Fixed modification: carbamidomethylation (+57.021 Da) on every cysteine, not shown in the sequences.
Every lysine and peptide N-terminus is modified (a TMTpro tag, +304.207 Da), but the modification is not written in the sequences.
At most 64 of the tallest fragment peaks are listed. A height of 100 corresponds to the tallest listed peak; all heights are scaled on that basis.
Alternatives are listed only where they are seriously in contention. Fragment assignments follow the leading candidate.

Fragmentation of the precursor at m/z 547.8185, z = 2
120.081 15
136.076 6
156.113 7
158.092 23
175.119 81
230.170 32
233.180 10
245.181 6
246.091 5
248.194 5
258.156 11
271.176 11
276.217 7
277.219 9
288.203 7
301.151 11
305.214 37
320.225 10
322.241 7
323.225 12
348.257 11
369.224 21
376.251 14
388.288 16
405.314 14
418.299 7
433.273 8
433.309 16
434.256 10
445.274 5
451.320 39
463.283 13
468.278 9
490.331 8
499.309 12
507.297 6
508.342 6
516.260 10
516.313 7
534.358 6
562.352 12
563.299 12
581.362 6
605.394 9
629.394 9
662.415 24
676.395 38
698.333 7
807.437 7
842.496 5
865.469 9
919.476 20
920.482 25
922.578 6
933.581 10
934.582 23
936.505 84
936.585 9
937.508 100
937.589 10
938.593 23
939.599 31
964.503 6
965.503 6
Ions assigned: 175.119 [y1], 676.395 [b4], 305.214 [intact tag], 158.092 [y1-17], 376.251 [b1], 463.283 [b2], 562.352 [b3], 348.257 [a1], 301.151 [int SVN], 271.176 [y2-17], 516.260 [y4-17], 807.437 [b5], 288.203 [y2], 534.358 [a3], 445.274 [b2-18]
Top candidate: ASVNMLR - firm
Calculated mass: 1093.6239 Da | Error: -1.3 ppm | Explained intensity: 28% | Bond coverage: 6 of 6 | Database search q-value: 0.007

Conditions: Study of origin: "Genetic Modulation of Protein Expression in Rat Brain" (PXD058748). The sample comes from Rattus norvegicus. Sample details: material: whole brain. enzyme=trypsin. Spectra from Orbitrap Fusion, fragmentation method HCD.